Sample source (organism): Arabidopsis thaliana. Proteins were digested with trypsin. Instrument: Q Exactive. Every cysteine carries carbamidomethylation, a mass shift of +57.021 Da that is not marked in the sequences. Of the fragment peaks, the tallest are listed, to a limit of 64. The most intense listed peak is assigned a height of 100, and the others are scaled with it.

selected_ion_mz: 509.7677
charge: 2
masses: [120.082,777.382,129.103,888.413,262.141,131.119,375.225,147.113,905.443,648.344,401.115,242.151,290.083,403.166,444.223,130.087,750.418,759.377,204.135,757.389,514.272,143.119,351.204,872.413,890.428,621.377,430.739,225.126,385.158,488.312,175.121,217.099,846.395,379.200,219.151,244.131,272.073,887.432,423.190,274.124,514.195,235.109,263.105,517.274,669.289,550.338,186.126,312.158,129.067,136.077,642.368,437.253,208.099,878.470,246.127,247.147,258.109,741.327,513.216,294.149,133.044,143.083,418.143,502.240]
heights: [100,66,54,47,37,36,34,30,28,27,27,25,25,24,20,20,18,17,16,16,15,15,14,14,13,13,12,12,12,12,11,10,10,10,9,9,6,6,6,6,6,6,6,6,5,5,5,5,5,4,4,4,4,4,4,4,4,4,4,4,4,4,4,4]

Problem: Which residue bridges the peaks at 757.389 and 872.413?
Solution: For a gap of 115.024, the match is aspartate (D), with residue mass 115.027.

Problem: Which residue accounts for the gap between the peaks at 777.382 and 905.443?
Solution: The step is 128.061; glutamine (Q) has residue mass 128.059 and matches it.

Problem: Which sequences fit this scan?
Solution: IQECIIDK (prob. 99%)

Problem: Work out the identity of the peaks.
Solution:
  147.113 y1
  262.141 y2
  375.225 y3
  488.312 y4
  648.344 y5
  777.382 y6
  905.443 y7
  242.151 b2
  757.389 b6
  872.413 b7
  129.103 y1-H2O
  130.087 y1-NH3
  244.131 y2-H2O
  759.377 y6-H2O
  887.432 y7-H2O
  888.413 y7-NH3
  444.223 y7-H2O++
  225.126 b2-NH3
  513.216 b4-H2O
  514.195 b4-NH3
  246.127 internal CI-CO
  258.109 internal QE
  272.073 internal EC-H2O
  274.124 internal CI
  290.083 internal EC
  385.158 internal ECI-H2O
  403.166 internal ECI
  418.143 internal QEC
  133.044 imm C(cam)

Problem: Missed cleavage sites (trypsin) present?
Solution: There are none.

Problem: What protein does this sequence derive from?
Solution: Glucose-1-phosphate adenylyltransferase large subunit 1, chloroplastic (ADG2, P55229), residues 468 to 475 (not unique: other genes encoding it, 3).

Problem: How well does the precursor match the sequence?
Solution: m/z (calc) = 509.7655; error = +4.3 ppm.